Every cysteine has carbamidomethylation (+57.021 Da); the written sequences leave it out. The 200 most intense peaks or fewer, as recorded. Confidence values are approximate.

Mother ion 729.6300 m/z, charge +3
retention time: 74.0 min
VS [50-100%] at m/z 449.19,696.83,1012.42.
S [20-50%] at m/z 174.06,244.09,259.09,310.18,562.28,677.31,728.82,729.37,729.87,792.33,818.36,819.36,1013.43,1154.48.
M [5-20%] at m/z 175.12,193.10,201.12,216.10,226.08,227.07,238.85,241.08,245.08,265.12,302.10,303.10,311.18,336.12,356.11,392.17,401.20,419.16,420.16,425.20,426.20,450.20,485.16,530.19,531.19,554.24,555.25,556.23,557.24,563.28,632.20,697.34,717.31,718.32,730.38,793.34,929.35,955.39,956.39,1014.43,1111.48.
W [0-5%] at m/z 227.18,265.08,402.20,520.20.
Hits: {"EDEEESLN[Deamidated]EVGYDDIGGCR": "toss-up", "EDEEESLNEVGYDDIGGCR as its M+1 isotope": "toss-up"}
A deamidated peptide is hard to tell from a heavier isotope of the unmodified one.
Source protein: Transitional endoplasmic reticulum ATPase (VCP, P55072) | Residues: 192-210 | Species: Homo sapiens | Observed mass: 2185.868 Da
What each peak is for the leading candidate: 175.12 y1 | 201.12 int SL | 227.07 b2-H2O | 241.08 int EE-H2O | 245.08 b2 | 259.09 int EE | 336.12 int GYD | 356.11 b3-H2O | 392.17 y3 | 449.19 y4 | 450.20 y4 M+1 | 562.28 y5 | 563.28 y5 M+1 | 632.20 b5 | 677.31 y6 | 792.33 y7 | 793.34 y7 M+1 | 929.35 b8-H2O | 955.39 y8 | 956.39 y8 M+1 | 1012.42 y9 | 1013.43 y9 M+1 | 1014.43 y9 M+2 | 1111.48 y10

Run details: The sample was sourced from Homo sapiens. Sample conditions: material: erythroid cells differentiated from umbilical cord blood; fraction: SCX fraction 1; method: label-free, Q Exactive. Digested with trypsin. MS/MS fragmentation: HCD.